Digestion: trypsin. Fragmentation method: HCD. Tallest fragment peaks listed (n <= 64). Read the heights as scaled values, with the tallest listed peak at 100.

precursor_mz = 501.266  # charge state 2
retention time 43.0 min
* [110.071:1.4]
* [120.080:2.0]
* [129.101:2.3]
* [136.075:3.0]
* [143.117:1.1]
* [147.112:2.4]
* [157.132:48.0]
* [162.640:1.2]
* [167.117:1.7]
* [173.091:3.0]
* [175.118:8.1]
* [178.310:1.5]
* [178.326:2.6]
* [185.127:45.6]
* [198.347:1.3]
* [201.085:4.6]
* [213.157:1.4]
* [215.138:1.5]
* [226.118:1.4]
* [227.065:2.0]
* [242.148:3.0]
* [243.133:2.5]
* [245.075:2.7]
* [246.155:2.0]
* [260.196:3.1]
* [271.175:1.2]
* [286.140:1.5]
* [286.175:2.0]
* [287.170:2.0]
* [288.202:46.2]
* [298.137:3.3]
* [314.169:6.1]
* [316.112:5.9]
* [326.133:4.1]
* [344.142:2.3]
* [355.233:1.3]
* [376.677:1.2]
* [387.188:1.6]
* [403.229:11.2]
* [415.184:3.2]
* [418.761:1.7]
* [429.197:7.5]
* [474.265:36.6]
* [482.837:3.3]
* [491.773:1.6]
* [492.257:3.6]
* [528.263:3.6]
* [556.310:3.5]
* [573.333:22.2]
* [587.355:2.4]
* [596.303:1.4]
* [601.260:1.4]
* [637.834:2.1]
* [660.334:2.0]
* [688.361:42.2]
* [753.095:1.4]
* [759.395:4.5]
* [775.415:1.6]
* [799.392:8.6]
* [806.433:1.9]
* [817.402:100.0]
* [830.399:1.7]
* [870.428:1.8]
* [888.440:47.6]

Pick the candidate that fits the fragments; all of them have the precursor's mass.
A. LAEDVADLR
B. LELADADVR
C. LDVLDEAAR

A. The matched b and y ions number 13 for A, 4 for B and 3 for C.

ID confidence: near certain, 99%
Marked peaks:
157.132 → a2
167.117 → b2-H2O
173.091 → int(AE-CO)
175.118 → y1
185.127 → b2
201.085 → int(AE)
227.065 → int(ED-H2O)
245.075 → int(ED)
271.175 → y2-NH3
286.140 → int(DVA)
286.175 → a3
287.170 → y5²⁺
288.202 → y2
314.169 → b3
316.112 → int(AED)
326.133 → int(EDV-H2O)
344.142 → int(EDV)
403.229 → y3
415.184 → int(AEDV)
429.197 → b4
474.265 → y4
492.257 → p-H2O²⁺
528.263 → b5
556.310 → y5-NH3
573.333 → y5
688.361 → y6
799.392 → y7-H2O
817.402 → y7
870.428 → y8-H2O
888.440 → y8